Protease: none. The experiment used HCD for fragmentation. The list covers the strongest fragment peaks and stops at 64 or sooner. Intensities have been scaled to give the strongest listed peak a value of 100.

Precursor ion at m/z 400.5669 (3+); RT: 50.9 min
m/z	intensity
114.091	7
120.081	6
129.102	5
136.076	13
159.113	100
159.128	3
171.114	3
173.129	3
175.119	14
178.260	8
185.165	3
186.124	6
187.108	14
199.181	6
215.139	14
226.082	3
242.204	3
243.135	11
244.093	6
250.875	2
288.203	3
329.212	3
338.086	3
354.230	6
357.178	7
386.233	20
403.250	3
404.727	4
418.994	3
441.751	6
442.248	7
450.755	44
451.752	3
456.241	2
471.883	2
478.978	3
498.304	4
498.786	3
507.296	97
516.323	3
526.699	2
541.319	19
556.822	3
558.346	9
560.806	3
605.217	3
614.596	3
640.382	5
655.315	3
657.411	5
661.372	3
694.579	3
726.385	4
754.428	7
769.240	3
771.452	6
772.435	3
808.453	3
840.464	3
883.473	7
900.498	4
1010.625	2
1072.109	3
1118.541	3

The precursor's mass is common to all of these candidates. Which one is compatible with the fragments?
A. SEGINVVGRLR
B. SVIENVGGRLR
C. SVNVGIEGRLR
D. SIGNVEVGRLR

B - SVIENVGGRLR.

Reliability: very high, 99%
Identified fragments: 159.113 (a2), 175.119 (y1), 187.108 (b2), 215.139 (int(IE-CO)), 226.082 (int(EN-H2O)), 243.135 (int(IE)), 244.093 (int(EN)), 288.203 (y2), 329.212 (y6^2), 357.178 (int(IEN)), 386.233 (y7^2), 441.751 (y8-H2O^2), 450.755 (y8^2), 498.786 (y9-NH3^2), 507.296 (y9^2), 541.319 (y5-NH3), 558.346 (y5), 657.411 (y6), 754.428 (y7-NH3), 771.452 (y7), 883.473 (y8-NH3), 900.498 (y8)